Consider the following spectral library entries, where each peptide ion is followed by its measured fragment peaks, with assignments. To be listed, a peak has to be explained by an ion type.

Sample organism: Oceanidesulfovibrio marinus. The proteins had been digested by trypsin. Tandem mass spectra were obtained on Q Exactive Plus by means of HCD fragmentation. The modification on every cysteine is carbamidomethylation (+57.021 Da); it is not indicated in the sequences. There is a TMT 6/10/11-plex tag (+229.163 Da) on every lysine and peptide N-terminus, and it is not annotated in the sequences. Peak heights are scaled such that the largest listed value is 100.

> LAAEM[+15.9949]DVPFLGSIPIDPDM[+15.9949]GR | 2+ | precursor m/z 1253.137
175.119 / 3.1 (y1)
230.170 / 11.8 (intact tag)
232.140 / 3.5 (y2)
315.177 / 23.6 (y3-CH4SO)
315.259 / 5.7 (a1)
343.254 / 15.5 (b1)
379.175 / 21.9 (y3)
386.294 / 1.6 (a2)
414.291 / 14.4 (b2)
457.331 / 1.5 (a3)
485.328 / 9.4 (b3)
527.256 / 78.7 (y5-CH4SO)
573.245 / 1.7 (y5-H2O)
574.229 / 2.1 (y5-NH3)
586.375 / 2.1 (a4)
591.255 / 100.0 (y5)
614.370 / 15.0 (b4)
642.283 / 1.9 (y6-CH4SO)
697.405 / 2.1 (b5-CH4SO)
706.281 / 3.8 (y6)
761.404 / 2.4 (b5)
812.434 / 23.6 (b6-CH4SO)
852.421 / 12.0 (y8-CH4SO)
876.433 / 27.8 (b6)
899.398 / 1.4 (y8-NH3)
911.503 / 19.8 (b7-CH4SO)
916.419 / 16.9 (y8)
947.508 / 2.1 (a7)
975.501 / 27.0 (b7)
1109.559 / 3.4 (y11-CH4SO)
1155.624 / 1.7 (b9-CH4SO)
1173.556 / 4.3 (y11)
1219.624 / 2.4 (b9)
1221.133 / 45.8 (prec-CH4SO++)
1244.125 / 1.6 (prec-H2O++)
1268.711 / 3.3 (b10-CH4SO)
1332.710 / 3.6 (b10)
1389.731 / 1.4 (b11)
1412.758 / 2.4 (b12-CH4SO)
1466.762 / 9.6 (y14-CH4SO)
1476.755 / 2.2 (b12)
1525.841 / 5.0 (b13-CH4SO)
1530.760 / 10.8 (y14)
1565.827 / 4.5 (y15-CH4SO)
1571.826 / 3.3 (b13-H2O)
1589.843 / 5.5 (b13)
1629.830 / 3.5 (y15)
1630.839 / 3.9 (y15 13C)
1851.010 / 10.6 (b16-CH4SO)
1915.007 / 9.6 (b16)
2127.074 / 1.5 (b18)
Chance of being right: 0.99